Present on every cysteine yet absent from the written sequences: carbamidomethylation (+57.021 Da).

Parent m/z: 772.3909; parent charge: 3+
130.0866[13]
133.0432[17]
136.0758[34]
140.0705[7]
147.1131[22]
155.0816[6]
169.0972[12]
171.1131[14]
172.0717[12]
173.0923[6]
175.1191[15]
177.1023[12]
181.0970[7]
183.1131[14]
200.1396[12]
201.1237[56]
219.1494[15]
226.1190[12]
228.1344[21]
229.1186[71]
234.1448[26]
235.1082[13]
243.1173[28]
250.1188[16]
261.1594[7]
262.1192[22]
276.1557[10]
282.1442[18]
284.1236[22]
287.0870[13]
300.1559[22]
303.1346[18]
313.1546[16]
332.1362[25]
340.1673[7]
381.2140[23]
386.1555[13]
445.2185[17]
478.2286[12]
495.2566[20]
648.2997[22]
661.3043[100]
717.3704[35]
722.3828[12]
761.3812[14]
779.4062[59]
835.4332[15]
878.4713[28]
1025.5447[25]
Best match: VEATEPTTSFNLFVGNLNFSK 0.99
Theoretical neutral mass: 2314.1481 Da; Precursor mass error: +1.2 ppm; Observed mass: 2314.151 Da
Fragment ions: 130.0866 -> y_1-NH3; 147.1131 -> y_1; 155.0816 -> internal AT-H2O; 172.0717 -> internal GN; 173.0923 -> internal AT; 200.1396 -> internal NL-CO; 201.1237 -> a_2; 228.1344 -> internal NL; 229.1186 -> b_2; 234.1448 -> y_2; 235.1082 -> internal SF; 261.1594 -> internal LF; 262.1192 -> internal FN; 282.1442 -> b_3-H2O; 300.1559 -> b_3; 381.2140 -> y_3; 478.2286 -> y_4-NH3; 495.2566 -> y_4; 648.2997 -> internal PTTSFN; 722.3828 -> y_6; 779.4062 -> y_7; 878.4713 -> y_8; 1025.5447 -> y_9

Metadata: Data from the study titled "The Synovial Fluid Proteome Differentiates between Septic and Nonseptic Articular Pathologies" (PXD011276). The biological source of the sample is Equus caballus. The digesting enzyme was trypsin. The peptides were measured on Q Exactive.